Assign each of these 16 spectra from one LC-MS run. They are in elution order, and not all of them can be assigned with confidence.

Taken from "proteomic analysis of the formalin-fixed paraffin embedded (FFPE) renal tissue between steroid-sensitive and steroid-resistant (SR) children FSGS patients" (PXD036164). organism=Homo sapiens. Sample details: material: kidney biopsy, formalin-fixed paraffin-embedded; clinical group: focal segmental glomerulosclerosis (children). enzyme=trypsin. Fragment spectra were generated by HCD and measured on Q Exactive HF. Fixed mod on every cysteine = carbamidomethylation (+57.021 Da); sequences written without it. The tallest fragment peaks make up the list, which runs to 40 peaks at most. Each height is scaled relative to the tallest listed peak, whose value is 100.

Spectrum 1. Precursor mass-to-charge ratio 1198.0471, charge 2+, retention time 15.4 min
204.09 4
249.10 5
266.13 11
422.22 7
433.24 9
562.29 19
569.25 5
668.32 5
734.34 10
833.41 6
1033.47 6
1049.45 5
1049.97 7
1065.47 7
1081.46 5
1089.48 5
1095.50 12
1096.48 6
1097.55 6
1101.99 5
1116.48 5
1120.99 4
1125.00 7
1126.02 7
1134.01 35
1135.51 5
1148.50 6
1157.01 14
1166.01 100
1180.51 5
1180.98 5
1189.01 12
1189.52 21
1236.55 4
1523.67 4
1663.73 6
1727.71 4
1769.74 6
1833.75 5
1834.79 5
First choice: no peptide assigned

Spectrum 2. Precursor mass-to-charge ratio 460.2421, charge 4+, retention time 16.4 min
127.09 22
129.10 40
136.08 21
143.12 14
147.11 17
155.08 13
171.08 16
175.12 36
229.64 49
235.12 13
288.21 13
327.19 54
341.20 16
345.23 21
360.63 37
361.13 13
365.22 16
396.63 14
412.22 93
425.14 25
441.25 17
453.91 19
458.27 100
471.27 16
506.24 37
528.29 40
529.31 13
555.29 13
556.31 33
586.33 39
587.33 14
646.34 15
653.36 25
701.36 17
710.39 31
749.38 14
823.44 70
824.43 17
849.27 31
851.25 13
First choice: [Formyl]-DKPHVNVGTIGHVDHGK - 30%; else DK[Formyl]PHVNVGTIGHVDHGK - 10%
Ions assigned for the first candidate:
129.10,y1-H2O
147.11,y1
341.20,y3
506.24,b4
555.29,y5
749.38,y7

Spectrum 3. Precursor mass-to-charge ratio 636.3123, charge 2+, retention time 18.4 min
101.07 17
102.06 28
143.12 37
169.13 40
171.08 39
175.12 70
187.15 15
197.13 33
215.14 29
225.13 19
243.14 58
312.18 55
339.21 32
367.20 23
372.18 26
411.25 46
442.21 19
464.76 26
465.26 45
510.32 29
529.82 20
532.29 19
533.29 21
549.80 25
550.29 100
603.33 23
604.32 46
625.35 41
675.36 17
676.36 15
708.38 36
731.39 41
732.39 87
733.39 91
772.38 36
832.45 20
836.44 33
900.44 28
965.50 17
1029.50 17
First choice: [Formyl]-TLEQM[Oxidation]DVVHR - 85%
Monoisotopic mass: 1270.5976 Da
Error: +9.8 ppm
Source protein: Dipeptidase 1 (DPEP1, P16444)
Protein positions: 98-107
Ions assigned:
101.07,imm. Q
102.06,a1
175.12,y1
215.14,a2
225.13,b2-H2O
243.14,b2
312.18,y2
372.18,b3
411.25,y3
442.21,y7-NH3²⁺
510.32,y4
625.35,y5
708.38,y6-CH4SO
772.38,y6
836.44,y7-CH4SO
900.44,y7
1029.50,y8

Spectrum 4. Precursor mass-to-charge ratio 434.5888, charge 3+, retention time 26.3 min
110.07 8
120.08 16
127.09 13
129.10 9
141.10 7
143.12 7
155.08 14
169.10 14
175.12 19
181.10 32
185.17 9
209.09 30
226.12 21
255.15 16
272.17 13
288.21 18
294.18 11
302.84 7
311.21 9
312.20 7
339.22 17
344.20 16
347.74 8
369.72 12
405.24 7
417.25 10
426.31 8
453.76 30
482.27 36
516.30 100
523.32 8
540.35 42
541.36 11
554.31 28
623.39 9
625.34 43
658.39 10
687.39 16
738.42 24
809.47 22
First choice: K[Methyl]LAVNM[Oxidation]VPFPR - 85%
Monoisotopic mass: 1300.7326 Da
Error: +9.2 ppm
Ions assigned:
120.08,imm. F
175.12,y1
255.15,y2-NH3
272.17,y2
344.20,b6²⁺
426.31,b4
516.30,y4
523.32,b5-NH3
540.35,b5
623.39,b6-CH4SO
687.39,b6

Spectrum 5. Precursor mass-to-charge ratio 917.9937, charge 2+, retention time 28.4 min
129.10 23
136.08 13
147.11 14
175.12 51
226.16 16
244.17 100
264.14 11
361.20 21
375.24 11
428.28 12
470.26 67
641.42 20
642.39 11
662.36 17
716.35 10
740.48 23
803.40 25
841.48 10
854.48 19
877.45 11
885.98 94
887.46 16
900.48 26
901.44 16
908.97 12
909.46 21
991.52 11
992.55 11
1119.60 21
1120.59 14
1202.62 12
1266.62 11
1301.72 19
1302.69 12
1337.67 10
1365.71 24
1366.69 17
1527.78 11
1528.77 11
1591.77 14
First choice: KGINTLVTYD[Methyl]M[Oxidation]VPEPK - 20%; else K[Methyl]GINTLVTYDM[Oxidation]VPEPK - 10%
Ions assigned for the first candidate:
129.10,y1-H2O
136.08,imm. Y
147.11,y1
244.17,y2
470.26,y4
716.35,y6
885.98,precursor-CH4SO²⁺
908.97,precursor-H2O²⁺
909.46,precursor-NH3²⁺
1119.60,b10
1266.62,b11
1301.72,b12-CH4SO
1365.71,b12
1591.77,b14

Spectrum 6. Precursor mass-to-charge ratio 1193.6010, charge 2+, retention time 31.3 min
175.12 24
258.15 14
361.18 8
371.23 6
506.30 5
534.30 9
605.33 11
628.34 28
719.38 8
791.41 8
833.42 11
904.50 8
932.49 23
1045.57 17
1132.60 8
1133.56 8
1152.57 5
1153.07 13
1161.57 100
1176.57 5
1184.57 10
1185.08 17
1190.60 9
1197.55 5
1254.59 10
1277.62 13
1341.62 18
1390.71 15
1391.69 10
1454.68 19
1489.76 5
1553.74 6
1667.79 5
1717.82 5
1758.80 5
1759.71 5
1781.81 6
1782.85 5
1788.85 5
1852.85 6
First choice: K[Methyl]DLYANNVLSGGTTM[Oxidation]YPGIADR - 70%; else KD[Methyl]LYANNVLSGGTTM[Oxidation]YPGIADR - 20%
Ions assigned for the first candidate:
175.12,y1
258.15,b2
361.18,y3
371.23,b3
506.30,a4
534.30,b4
605.33,b5
628.34,y6
719.38,b6
791.41,y7
833.42,b7
904.50,a8
932.49,b8
1045.57,b9
1132.60,b10
1133.56,y11-CH4SO
1184.57,precursor-H2O²⁺
1185.08,precursor-NH3²⁺
1197.55,y11
1254.59,y12
1277.62,y13-CH4SO
1341.62,y13
1454.68,y14
1489.76,y15-CH4SO
1553.74,y15
1667.79,y16

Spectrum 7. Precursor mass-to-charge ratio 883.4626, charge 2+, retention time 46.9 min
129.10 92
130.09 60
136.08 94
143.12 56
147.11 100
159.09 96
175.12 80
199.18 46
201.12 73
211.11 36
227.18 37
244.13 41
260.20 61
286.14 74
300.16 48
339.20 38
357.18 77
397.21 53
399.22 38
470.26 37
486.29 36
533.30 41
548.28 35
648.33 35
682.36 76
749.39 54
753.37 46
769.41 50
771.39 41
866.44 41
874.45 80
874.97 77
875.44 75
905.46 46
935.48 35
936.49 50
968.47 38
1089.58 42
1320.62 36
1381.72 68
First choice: EVGVYEALK[Methyl]DDSWLK - 60%; else EVGVYEALKD[Methyl]DSWLK - 20%
Ions assigned for the first candidate:
129.10,y1-H2O
130.09,y1-NH3
136.08,imm. Y
147.11,y1
159.09,imm. W
201.12,a2
211.11,b2-H2O
260.20,y2
286.14,b3
533.30,y4
548.28,b5
648.33,y5
682.36,y11-H2O²⁺
769.41,y13²⁺
874.45,precursor-H2O²⁺
905.46,y7
1089.58,y9
1320.62,b12
1381.72,y11

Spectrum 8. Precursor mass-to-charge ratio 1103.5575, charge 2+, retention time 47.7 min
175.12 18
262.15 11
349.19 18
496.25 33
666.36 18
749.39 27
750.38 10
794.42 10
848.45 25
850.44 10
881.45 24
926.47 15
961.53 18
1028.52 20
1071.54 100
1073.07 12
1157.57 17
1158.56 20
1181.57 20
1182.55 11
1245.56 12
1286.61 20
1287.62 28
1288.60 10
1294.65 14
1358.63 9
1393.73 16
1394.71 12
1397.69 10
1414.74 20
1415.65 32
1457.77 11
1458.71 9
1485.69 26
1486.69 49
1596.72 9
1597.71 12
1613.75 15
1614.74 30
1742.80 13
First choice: no confident match

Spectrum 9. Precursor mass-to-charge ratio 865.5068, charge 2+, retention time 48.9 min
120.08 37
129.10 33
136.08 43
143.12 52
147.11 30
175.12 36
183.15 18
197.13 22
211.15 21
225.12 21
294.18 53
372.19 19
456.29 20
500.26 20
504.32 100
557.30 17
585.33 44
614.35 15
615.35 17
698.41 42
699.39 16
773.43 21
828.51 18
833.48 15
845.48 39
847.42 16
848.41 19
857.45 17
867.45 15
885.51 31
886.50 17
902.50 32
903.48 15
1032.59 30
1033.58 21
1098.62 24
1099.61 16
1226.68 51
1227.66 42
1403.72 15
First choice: IAK[Methyl]EEIFGPVQPLFK - 65%; else IAKE[Methyl]EIFGPVQPLFK - 20%
Source protein: Aldehyde dehydrogenase X, mitochondrial (ALDH1B1, P30837)
Protein positions: 412-426
Ions assigned for the first candidate:
120.08,imm. F
129.10,y1-H2O
147.11,y1
183.15,int(PL-CO)
197.13,int(PV)
211.15,int(PL)
294.18,y2
456.29,b4
504.32,y4
585.33,b5
615.35,y5-NH3
698.41,b6
773.43,y13²⁺
828.51,y7
845.48,b7
885.51,y8
902.50,b8
1032.59,y9
1098.62,b10
1226.68,b11

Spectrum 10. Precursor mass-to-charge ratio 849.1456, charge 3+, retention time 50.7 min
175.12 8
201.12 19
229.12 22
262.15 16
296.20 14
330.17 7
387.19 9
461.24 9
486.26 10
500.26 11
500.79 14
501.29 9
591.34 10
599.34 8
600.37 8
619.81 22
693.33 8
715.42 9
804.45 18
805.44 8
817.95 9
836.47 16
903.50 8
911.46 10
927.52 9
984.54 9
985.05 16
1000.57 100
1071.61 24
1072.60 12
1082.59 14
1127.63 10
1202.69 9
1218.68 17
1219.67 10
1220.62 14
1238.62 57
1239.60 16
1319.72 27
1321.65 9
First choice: VETGVLKP[Oxidation]GMVVTFAPVNVTTE[Methyl]VK - 60%; else VETGVLKPGM[Oxidation]VVTFAPVNVTTE[Methyl]VK - 20%; else VETGVLKPGM[Oxidation]VVTFAPVNVTTEVK[Methyl] - 5%
Ions assigned for the first candidate:
201.12,a2
229.12,b2
330.17,b3
387.19,b4
486.26,b5
500.79,y9²⁺
591.34,y5
599.34,b6
804.45,y7
903.50,y8
1000.57,y9
1071.61,y10
1127.63,b11
1218.68,y11
1319.72,y12

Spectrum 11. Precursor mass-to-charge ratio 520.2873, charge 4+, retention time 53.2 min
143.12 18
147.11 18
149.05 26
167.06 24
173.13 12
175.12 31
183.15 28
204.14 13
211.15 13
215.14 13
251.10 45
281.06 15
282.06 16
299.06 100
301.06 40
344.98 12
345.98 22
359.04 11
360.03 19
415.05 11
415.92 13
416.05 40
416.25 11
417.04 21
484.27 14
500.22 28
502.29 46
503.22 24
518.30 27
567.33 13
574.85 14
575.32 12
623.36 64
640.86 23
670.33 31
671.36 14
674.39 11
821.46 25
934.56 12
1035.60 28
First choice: HSQFIGYPITLFVEK[Methyl]ER - 50%; else HSQFIGYPITLFVE[Methyl]KER - 20%; else HSQFIGYPITLFVEKE[Methyl]R - 20%
Source protein: Heat shock protein HSP 90-alpha (HSP90AA1, P07900)
Protein positions: 210-226
Ions assigned for the first candidate:
175.12,y1
415.92,y10³⁺
500.22,b4
518.30,y8²⁺
574.85,y9²⁺
575.32,y4
623.36,y10²⁺
670.33,b6
674.39,y5
821.46,y6
934.56,y7
1035.60,y8

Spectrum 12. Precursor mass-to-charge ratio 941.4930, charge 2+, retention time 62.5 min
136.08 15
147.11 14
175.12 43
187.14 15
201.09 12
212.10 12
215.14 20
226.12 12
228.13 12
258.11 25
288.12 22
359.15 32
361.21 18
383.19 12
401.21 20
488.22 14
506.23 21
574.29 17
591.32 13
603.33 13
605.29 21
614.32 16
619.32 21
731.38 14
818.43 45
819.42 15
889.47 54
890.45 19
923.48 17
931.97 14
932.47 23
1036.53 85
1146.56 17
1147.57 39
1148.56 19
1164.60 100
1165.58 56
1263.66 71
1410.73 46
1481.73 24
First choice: ITGEAFVQFASQELAE[Methyl]K - 85%
Monoisotopic mass: 1880.9520 Da
Error: +10.3 ppm
Source protein: Heterogeneous nuclear ribonucleoprotein F (HNRNPF, P52597)
Protein positions: 151-167
Ions assigned:
147.11,y1
187.14,a2
201.09,int(EA)
215.14,b2
228.13,int(VQ)
288.12,int(TGE)
361.21,y3
383.19,b4-H2O
401.21,b4
574.29,y10-NH3²⁺
591.32,a6
603.33,y5
619.32,b6
818.43,y7
889.47,y8
932.47,precursor-H2O²⁺
1036.53,y9
1146.56,y10-H2O
1147.57,y10-NH3
1164.60,y10
1263.66,y11
1410.73,y12

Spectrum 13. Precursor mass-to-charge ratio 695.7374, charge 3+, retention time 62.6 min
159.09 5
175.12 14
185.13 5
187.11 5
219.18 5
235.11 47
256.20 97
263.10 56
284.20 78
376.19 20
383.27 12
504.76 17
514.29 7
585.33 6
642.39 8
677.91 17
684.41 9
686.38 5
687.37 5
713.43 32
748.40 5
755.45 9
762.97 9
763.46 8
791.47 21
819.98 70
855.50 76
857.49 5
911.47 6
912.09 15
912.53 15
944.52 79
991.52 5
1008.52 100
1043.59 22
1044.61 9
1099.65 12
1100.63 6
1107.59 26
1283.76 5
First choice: DFLAGGVAAAISK[Dimethyl]TAVAPIER - 85%
Monoisotopic mass: 2084.1630 Da
Error: +13.1 ppm
Source protein: ADP/ATP translocase 2 (SLC25A5, P05141)
Protein positions: 11-31
Ions assigned:
175.12,y1
185.13,int(LA)
235.11,a2
263.10,b2
376.19,b3
514.29,y4
585.33,y5
642.39,y12²⁺
677.91,y13²⁺
684.41,y6
713.43,y14²⁺
755.45,y7
762.97,y15²⁺
791.47,y16²⁺
819.98,y17²⁺
855.50,y18²⁺
1099.65,y10
1283.76,y12

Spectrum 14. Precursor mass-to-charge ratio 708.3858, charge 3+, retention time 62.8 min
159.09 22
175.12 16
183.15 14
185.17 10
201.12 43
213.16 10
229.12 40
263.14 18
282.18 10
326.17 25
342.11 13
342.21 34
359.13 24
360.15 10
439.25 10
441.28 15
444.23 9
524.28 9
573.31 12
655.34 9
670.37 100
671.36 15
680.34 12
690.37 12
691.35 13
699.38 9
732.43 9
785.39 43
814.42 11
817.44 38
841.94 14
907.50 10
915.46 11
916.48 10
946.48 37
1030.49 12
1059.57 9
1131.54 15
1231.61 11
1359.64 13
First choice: DILVLPLDLTDTGSHE[Methyl]AATK - 30%; else DILVLPLDLTDTGSHEAATK[Methyl] - 10%
Ions assigned for the first candidate:
201.12,a2
229.12,b2
326.17,int(PLD)
342.21,b3
441.28,b4
655.34,int(PLDLTD)
670.37,y6
680.34,y13²⁺
785.39,y15²⁺
814.42,y8
841.94,y16²⁺
915.46,y9
1030.49,y10
1131.54,y11
1359.64,y13

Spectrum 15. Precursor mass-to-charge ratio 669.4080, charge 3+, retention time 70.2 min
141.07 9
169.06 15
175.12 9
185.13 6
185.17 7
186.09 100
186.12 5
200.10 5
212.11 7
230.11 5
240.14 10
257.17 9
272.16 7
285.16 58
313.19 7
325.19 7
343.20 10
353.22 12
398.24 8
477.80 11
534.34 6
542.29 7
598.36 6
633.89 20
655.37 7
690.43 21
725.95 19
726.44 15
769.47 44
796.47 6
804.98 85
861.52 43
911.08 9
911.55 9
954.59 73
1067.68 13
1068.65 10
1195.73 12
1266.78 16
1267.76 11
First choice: ANVIASALAQIPQK[Dimethyl]VLWR - 80%
Ions assigned:
169.06,b2-NH3
175.12,y1
185.13,int(IA)
186.09,b2
200.10,int(AQ)
212.11,int(ASA-H2O)
230.11,int(ASA)
272.16,int(IAS)
285.16,b3
313.19,int(LAQ)
343.20,int(IASA)
398.24,b4
477.80,y7²⁺
534.34,y8²⁺
633.89,y10²⁺
690.43,y11²⁺
725.95,y12²⁺
769.47,y13²⁺
796.47,y14-NH3²⁺
804.98,y14²⁺
861.52,y15²⁺
954.59,y7
1067.68,y8
1195.73,y9
1266.78,y10

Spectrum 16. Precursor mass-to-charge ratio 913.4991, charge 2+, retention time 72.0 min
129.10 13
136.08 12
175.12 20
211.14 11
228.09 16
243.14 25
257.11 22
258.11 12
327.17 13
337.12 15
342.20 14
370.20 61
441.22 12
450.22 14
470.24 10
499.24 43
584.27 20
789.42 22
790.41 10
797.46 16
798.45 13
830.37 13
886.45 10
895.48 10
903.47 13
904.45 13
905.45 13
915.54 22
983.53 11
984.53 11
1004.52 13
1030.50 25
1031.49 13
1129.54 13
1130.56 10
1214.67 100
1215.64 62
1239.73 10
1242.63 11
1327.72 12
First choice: [Formyl]-EVIELPLTNPELFQR - 90%
Monoisotopic mass: 1824.9622 Da
Error: +11.8 ppm
Source protein: 26S proteasome regulatory subunit 10B (PSMC6, P62333)
Protein positions: 147-161
Ions assigned:
175.12,y1
211.14,int(LP)
243.14,int(IE)
257.11,b2
342.20,a3
370.20,b3
499.24,b4
789.42,y6
886.45,y7-NH3
903.47,y7
1004.52,y8
1214.67,y10
1327.72,y11